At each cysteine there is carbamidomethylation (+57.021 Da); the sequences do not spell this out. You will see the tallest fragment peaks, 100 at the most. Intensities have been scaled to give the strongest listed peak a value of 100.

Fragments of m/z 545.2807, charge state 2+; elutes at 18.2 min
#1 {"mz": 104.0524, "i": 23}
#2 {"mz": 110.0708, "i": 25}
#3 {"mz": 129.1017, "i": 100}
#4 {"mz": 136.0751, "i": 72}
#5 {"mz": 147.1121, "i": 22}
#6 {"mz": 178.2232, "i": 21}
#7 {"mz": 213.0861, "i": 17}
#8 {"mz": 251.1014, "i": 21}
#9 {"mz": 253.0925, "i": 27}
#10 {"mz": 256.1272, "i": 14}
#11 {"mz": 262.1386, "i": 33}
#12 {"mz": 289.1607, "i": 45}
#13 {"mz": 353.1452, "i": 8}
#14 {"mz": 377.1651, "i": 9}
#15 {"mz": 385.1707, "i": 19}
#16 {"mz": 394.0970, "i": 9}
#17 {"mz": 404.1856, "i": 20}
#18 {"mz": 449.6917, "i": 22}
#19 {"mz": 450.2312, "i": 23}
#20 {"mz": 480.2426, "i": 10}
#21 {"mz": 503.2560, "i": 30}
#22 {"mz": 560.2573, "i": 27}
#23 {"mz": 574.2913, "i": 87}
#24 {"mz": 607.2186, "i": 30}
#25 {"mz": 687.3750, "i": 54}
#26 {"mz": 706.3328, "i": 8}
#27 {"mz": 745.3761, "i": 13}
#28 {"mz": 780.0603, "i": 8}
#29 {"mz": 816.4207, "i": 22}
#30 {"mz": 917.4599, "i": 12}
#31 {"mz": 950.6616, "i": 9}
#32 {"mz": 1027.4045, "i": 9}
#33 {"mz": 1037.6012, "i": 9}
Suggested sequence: ATTELAVDNR (prob. 0.99)
Intensity explained: 38% | Cleavages seen: 7 of 9 | Protein match: glycine oxidase (thiO, I7F6N2) | Protein's organism: Mycolicibacterium smegmatis | Residues the ladder does not order: A1-T2, N9-R10
Explained peaks:
256.1272 → b3-H2O
289.1607 → y2
385.1707 → b4-H2O
404.1856 → y3
450.2312 → y8-H2O++
503.2560 → y4
574.2913 → y5
687.3750 → y6
816.4207 → y7
917.4599 → y8

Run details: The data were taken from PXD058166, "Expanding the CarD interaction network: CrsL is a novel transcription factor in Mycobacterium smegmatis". This sample is of Mycolicibacterium smegmatis origin. The sample was digested using trypsin. Instrument: Orbitrap Fusion Lumos; fragmentation: HCD.